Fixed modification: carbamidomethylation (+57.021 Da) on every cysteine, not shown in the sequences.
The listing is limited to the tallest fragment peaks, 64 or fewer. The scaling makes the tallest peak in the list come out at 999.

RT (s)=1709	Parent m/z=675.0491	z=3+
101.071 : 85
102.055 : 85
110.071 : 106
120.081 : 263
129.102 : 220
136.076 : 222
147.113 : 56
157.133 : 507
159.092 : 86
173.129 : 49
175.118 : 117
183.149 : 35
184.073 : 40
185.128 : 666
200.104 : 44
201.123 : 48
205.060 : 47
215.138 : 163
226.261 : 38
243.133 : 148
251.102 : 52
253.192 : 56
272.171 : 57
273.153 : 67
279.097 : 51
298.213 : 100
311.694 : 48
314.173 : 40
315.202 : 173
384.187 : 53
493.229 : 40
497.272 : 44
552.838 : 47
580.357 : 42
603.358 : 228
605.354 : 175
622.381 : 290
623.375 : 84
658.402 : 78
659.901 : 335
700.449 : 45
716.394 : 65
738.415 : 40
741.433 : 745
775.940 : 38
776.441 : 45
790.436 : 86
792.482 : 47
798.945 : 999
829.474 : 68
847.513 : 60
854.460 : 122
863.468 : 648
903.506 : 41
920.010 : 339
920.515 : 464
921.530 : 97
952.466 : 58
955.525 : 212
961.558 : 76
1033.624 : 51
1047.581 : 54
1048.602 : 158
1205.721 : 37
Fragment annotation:
| m/z | ion |
|---|---|
| 175.118 | y1 |
| 272.171 | y2 |
| 622.381 | y5 |
| 311.694 | y5++ |
| 792.482 | y7 |
| 1033.624 | y9 |
| 552.838 | y10++ |
| 1205.721 | y11 |
| 603.358 | y11++ |
| 659.901 | y12++ |
| 741.433 | y13++ |
| 798.945 | y14++ |
| 863.468 | y15++ |
| 920.010 | y16++ |
| 955.525 | y17++ |
| 185.128 | b2 |
| 298.213 | b3 |
| 605.354 | y5-NH3 |
| 903.506 | y8-NH3 |
| 790.436 | y14-NH3++ |
| 854.460 | y15-H2O++ |
| 157.133 | a2 |
| 200.104 | int(QA) |
| 215.138 | int(IT) |
| 243.133 | int(LE) |
| 251.102 | int(N[Deamidated]Y-CO) |
| 279.097 | int(N[Deamidated]Y) |
| 314.173 | int(ALE) |
| 493.229 | int(N[Deamidated]YIT) |
| 101.071 | imm(Q) |
| 102.055 | imm(E) |
| 136.076 | imm(Y) |
| 920.515 | y16++ 13C |
Proposed peptide: LALEN[Deamidated]YITALQAVPPRPR (99%)
Modifications: deamidation on N5
Precursor error: -0.4 ppm
Explained intensity: 75%
Bonds covered: 13 of 17
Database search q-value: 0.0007
Species: Homo sapiens
Order taken from the database: L10-Q11, A12-V13, P14-R16

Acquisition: The biological source of the sample is Homo sapiens. Experimental condition: material: ancient tooth. The proteins underwent trypsin digestion. Note that the instrument was Orbitrap Exploris 480.